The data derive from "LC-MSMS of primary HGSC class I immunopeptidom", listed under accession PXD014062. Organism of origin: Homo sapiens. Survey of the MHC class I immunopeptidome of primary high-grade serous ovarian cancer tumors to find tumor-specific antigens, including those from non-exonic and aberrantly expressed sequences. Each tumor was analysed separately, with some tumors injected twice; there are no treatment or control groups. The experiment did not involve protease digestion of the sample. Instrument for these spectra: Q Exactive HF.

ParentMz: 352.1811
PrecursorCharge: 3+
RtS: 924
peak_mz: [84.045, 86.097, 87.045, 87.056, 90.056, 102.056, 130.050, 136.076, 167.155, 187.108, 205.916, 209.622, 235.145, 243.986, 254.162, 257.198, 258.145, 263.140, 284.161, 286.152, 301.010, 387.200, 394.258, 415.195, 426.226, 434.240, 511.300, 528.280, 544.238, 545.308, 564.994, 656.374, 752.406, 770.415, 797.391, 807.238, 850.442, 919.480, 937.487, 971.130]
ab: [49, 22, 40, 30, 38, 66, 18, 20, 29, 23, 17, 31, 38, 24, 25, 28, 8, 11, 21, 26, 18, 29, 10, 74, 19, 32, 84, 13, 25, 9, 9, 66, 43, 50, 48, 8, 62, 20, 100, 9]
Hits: {"EERERAPPA": "95%"}
Mass error: +1.1 ppm; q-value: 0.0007; Source protein: Protein FAM171A2 (FAM171A2, A8MVW0); Location: 705-713; Precursor neutral mass: 1053.521 Da; Order not shown by the fragments: E1-R3, R5-A6
Assignments:
90.056 y1+ +A
187.108 y2+ +P
284.161 y3+ +P
511.300 y5+ +RA
415.195 b3+ +EER
544.238 b4+ +E
102.056 a1+
387.200 a3+
84.045 E-H2O immonium